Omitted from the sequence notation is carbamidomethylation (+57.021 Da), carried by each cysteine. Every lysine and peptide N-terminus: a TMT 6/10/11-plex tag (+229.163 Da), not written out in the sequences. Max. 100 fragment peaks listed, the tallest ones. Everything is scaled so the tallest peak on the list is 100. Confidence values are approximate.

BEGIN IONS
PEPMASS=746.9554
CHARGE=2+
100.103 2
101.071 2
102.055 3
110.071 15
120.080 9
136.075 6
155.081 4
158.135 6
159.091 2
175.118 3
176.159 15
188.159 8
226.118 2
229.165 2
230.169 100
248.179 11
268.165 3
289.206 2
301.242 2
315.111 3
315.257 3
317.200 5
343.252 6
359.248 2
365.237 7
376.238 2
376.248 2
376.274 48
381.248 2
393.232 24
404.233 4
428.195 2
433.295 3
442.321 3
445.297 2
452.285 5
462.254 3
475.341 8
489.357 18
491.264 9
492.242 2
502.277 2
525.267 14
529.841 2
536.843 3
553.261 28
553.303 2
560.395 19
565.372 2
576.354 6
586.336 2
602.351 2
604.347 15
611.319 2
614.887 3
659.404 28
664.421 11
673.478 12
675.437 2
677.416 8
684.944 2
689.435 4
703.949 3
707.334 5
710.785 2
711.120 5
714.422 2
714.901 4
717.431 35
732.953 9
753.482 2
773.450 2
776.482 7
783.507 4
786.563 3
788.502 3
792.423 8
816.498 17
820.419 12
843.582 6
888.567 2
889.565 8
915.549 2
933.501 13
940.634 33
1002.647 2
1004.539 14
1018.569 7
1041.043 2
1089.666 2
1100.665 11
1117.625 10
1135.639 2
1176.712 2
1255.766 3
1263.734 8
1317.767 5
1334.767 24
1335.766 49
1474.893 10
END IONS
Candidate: YCPGLLALK (confidence 90%)
Molecular formula: C64[13C]8H119N13[15N]2O16S; Theoretical neutral mass: 1491.8889 Da; Precursor error: +4.9 ppm; Intensity explained: 47%; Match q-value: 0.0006; Protein: Ion transport domain-containing protein (NEMVEDRAFT_v1g232965, A7SB72); Taxon: Nematostella vectensis; Precursor neutral mass: 1491.896 Da
Ions assigned: 376.274 (y1); 489.357 (y2); 560.395 (y3); 673.478 (y4); 786.563 (y5); 843.582 (y6); 940.634 (y7); 1100.665 (y8); 393.232 (b1); 553.261 (b2); 707.334 (b4); 820.419 (b5); 933.501 (b6); 1004.539 (b7); 1117.625 (b8); 359.248 (y1-17); 365.237 (a1); 525.267 (a2); 792.423 (a5); 268.165 (internal PGL); 315.111 (internal CPG); 381.248 (internal PGLL); 428.195 (internal CPGL); 452.285 (internal PGLLA); 565.372 (internal PGLLAL); 136.075 (imm(Y)); 230.169 (intact tag)

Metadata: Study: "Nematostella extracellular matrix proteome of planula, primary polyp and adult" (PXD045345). The analysed material came from Nematostella vectensis. Experimental condition: material: decellularized mesoglea (extracellular matrix). The peptides come from proteins digested with trypsin. Spectrometer: Q Exactive.